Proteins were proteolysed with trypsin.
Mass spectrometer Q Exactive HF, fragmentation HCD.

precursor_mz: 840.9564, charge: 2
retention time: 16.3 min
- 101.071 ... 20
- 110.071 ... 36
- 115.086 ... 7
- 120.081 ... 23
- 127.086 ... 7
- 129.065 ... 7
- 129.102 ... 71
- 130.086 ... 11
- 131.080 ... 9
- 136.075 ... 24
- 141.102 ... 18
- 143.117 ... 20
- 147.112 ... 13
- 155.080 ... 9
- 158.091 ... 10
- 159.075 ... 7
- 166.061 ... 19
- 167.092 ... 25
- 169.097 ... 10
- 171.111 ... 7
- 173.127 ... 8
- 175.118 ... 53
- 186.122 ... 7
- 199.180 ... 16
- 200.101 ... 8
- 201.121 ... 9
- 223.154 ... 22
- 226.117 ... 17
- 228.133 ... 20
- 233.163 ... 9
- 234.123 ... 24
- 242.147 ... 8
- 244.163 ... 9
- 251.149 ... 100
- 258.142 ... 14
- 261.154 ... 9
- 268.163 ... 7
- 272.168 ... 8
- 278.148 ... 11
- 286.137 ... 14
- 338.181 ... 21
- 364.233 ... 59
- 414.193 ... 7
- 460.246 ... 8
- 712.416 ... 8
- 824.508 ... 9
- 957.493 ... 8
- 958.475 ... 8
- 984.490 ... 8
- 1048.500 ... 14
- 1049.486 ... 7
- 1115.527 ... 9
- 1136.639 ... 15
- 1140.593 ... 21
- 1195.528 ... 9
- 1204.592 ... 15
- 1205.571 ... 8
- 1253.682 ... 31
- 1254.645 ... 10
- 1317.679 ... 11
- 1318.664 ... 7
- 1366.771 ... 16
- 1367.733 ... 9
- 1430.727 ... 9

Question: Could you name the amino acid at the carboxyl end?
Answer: Arginine, i.e. R.

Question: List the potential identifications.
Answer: LHILGVM[Oxidation]EQAISTPR [0.99]

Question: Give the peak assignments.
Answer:
101.071: imm(Q)
110.071: imm(H)
158.091: y1-NH3+
175.118: y1+
223.154: a2+
251.149: b2+
272.168: y2+
286.137: int(STP)
364.233: b3+
460.246: y4+
1048.500: y9+
1140.593: y11-CH4SO+
1204.592: y11+
1253.682: y12-CH4SO+
1317.679: y12+

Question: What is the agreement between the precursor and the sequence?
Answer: Theoretical m/z 840.9587; mass error -2.8 ppm.

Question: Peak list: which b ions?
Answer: b2 and b3.